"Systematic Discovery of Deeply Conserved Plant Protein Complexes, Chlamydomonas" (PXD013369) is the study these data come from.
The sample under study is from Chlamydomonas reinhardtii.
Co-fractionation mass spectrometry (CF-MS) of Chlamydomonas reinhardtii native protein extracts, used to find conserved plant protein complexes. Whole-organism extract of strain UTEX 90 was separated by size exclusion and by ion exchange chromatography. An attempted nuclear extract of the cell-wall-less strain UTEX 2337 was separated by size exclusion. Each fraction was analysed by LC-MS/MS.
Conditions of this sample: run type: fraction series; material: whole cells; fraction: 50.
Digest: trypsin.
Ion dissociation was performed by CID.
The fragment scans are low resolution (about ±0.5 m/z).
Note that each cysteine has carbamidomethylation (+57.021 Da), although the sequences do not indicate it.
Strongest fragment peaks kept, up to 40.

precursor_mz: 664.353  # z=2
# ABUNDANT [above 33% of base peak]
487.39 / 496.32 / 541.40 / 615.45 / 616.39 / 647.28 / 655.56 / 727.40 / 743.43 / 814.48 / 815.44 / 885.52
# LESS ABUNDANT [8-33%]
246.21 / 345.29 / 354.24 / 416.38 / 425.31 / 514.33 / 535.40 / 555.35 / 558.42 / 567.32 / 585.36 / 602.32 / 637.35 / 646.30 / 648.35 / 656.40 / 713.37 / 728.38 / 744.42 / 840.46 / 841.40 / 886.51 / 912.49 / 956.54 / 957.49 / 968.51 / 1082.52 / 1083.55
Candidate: EELAAAQGAAAVAR
Confidence: secure
Chemical formula: C55H94N18O20 | Bonds covered: 11 of 13 | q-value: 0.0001 | Organism: Chlamydomonas reinhardtii | Observed mass: 1326.691 Da
Assignments: 246.21 = y2, 345.29 = y3, 354.24 = b3-H2O, 416.38 = y4, 425.31 = b4-H2O, 487.39 = y5, 496.32 = b5-H2O, 514.33 = b5, 535.40 = y12²⁺, 558.42 = y6, 567.32 = b6-H2O, 585.36 = b6, 615.45 = y7, 616.39 = y7 M+1, 655.56 = p-H2O²⁺, 713.37 = b7, 743.43 = y8, 744.42 = y8 M+1, 814.48 = y9, 815.44 = y9 M+1, 885.52 = y10, 886.51 = y10 M+1, 912.49 = b10, 956.54 = y11, 957.49 = y11 M+1, 1082.52 = b12, 1083.55 = b12 M+1